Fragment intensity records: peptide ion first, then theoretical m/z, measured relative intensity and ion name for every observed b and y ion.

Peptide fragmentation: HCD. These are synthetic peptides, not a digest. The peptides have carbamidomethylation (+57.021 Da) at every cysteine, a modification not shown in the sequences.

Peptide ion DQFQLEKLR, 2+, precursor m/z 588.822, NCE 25
<pre>
175.119   210 y1
244.093   999 b2
288.203   160 y2
391.161   200 b3
393.745   60 y6++
416.298   260 y3
467.279   779 y7++
519.220   140 b4
531.309   999 y8++
545.341   340 y4
632.304   100 b5
658.425   460 y5
761.346   60 b6
786.483   410 y6
933.552   529 y7
1002.525   70 b8
</pre>

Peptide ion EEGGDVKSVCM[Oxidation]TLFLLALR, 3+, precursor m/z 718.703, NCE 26
<pre>
175.119   70 y1
259.092   150 b2
288.203   30 y2
359.240   140 y3
366.742   40 y6++
472.324   230 y4
547.326   40 y9++
585.408   380 y5
627.341   110 y10++
655.274   60 b12++
732.477   999 y6
784.439   130 y13++
833.973   90 y14++
845.561   170 y7
891.486   30 y15++
919.997   50 y16++
946.608   150 y8
948.508   639 y17++
1093.644   80 y9
1439.775   30 y12
</pre>

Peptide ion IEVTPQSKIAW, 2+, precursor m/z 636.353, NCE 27
<pre>
205.097   430 y1
243.134   999 b2
276.134   250 y2
342.202   290 b3
389.218   10 y3
415.232   440 y7++
442.248   50 b8++
443.250   270 b4
465.756   110 y8++
498.790   30 b9++
515.290   20 y9++
517.313   30 y4
534.308   30 b10++
604.345   80 y5
668.361   20 b6
732.404   30 y6
829.457   919 y7
883.488   100 b8
930.504   300 y8
996.572   200 b9
1029.573   240 y9
1067.609   290 b10
1158.615   50 y10
</pre>

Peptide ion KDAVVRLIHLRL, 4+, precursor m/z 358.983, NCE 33
<pre>
132.102   30 y1
244.129   10 b2
269.677   210 y4++
288.203   360 y2
315.166   20 b3
326.219   20 y5++
335.206   50 b6++
340.566   30 y8+++
373.589   100 y9+++
382.761   20 y6++
391.748   30 b7++
397.268   160 y10+++
401.287   619 y3
414.235   10 b4
435.610   130 y11+++
448.290   20 b8++
460.811   130 y7++
510.345   849 y8++
538.346   390 y4
559.880   999 y9++
595.398   190 y10++
651.430   70 y5
764.514   50 y6
</pre>

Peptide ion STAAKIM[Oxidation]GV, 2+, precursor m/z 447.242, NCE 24
<pre>
118.086   20 y1
175.108   90 y2
189.087   430 b2
260.124   30 b3
322.143   30 y3
331.161   30 b4
353.202   60 y7++
388.702   10 b8++
403.726   90 y8++
435.227   40 y4
563.322   100 y5
572.340   20 b6
634.359   310 y6
705.396   999 y7
719.376   90 b7
776.397   30 b8
806.444   20 y8
</pre>

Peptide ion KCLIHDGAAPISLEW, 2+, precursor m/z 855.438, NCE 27
<pre>
205.097   236 y1
289.133   28 b2
334.140   139 y2
402.217   14 b3
447.224   42 y3
448.226   14 b8++
483.745   166 b9++
515.301   69 b4
532.271   180 b10++
534.256   55 y4
588.813   278 b11++
632.329   472 b12++
652.360   83 b5
688.871   416 b13++
744.393   375 y6
753.393   999 b14++
767.387   83 b6
815.430   69 y7
824.408   28 b7
895.445   153 b8
966.483   736 b9
1063.535   28 b10
1176.619   236 b11
1195.574   55 y11
1263.651   83 b12
1376.735   111 b13
</pre>

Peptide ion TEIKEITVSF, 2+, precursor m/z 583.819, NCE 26
<pre>
166.086   420 y1
231.098   200 b2
253.118   999 y2
344.182   30 b3
352.187   40 y3
408.229   30 b7++
453.234   30 y4
457.763   30 b8++
472.277   30 b4
501.279   110 b9++
601.319   50 b5
714.403   120 b6
815.451   160 b7
823.456   50 y7
914.519   330 b8
936.540   100 y8
1001.551   90 b9
</pre>

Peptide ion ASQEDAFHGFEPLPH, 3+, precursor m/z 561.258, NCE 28
<pre>
156.077   180 y1
159.076   270 b2
232.137   60 y4++
253.130   999 y2
287.135   30 b3
366.214   20 y3
416.178   30 b4
463.266   240 y4
467.233   130 y8++
531.205   30 b5
540.767   100 y9++
576.285   130 y10++
592.309   30 y5
633.799   320 y11++
658.781   20 b12++
698.320   679 y12++
739.377   30 y6
762.349   290 y13++
796.399   160 y7
805.865   150 y14++
1080.526   10 y9
1219.501   10 b11
</pre>

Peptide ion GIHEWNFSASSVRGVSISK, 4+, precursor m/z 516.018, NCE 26
<pre>
147.113   30 y1
234.145   60 y2
308.172   20 b3
369.172   30 b6++
393.223   20 y12+++
434.261   20 y4
437.214   40 b4
442.245   60 y13+++
442.706   50 b7++
466.780   70 y9++
486.222   30 b8++
510.296   390 y10++
545.814   689 y11++
589.330   999 y12++
623.294   50 b5
662.865   220 y13++
737.337   200 b6
884.405   50 b7
</pre>

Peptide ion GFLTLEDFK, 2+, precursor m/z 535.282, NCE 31
<pre>
147.113   190 y1
205.097   440 b2
294.181   350 y2
318.181   90 b3
409.208   90 y3
419.229   30 b4
433.237   40 y7++
538.251   180 y4
651.335   440 y5
752.383   999 y6
865.467   669 y7
</pre>

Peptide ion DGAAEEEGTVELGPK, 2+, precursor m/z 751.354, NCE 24
<pre>
147.113   20 y1
173.056   150 b2
244.093   719 b3
244.166   60 y2
301.187   270 y3
315.130   450 b4
414.271   120 y4
444.173   350 b5
529.772   30 y10++
543.314   230 y5
573.215   240 b6
594.293   50 y11++
629.812   190 y12++
642.382   180 y6
665.330   60 y13++
693.841   10 y14++
702.258   230 b7
743.430   160 y7
759.279   50 b8
800.451   959 y8
860.327   40 b9
929.494   789 y9
959.395   20 b10
1058.536   999 y10
1088.438   50 b11
1187.579   669 y11
1201.522   40 b12
1258.616   280 y12
</pre>

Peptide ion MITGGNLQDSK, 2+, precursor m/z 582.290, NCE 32
<pre>
147.113   20 y1
234.145   90 y2
245.132   260 b2
346.180   50 b3
349.172   60 y3
477.230   100 y4
516.770   10 y10++
590.314   60 y5
704.357   40 y6
761.379   100 y7
818.400   310 y8
919.448   999 y9
930.435   10 b9
1032.532   70 y10
</pre>

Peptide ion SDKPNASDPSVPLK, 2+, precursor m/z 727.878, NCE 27
<pre>
147.113   130 y1
260.197   50 y2
331.161   80 b3
357.250   829 y3
562.801   180 y11++
598.283   40 b12++
613.294   80 b6
626.848   320 y12++
640.403   749 y6
684.362   40 y13++
755.430   70 y7
815.353   549 b8
842.462   120 y8
913.499   50 y9
999.438   40 b10
1027.542   50 y10
1098.506   490 b11
1124.595   999 y11
</pre>

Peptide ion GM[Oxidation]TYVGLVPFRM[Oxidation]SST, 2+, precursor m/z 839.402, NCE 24
<pre>
205.064   120 b2
306.112   170 b3
469.175   120 b4
568.244   140 b5
597.266   60 y5
625.265   30 b6
736.357   20 b13++
737.374   20 y13++
738.349   120 b7
744.334   20 y6
779.873   30 b14++
837.417   190 b8
841.387   999 y7
940.456   200 y8
1053.540   50 y9
1110.561   370 y10
1209.630   140 y11
1372.693   30 y12
1473.741   30 y13
</pre>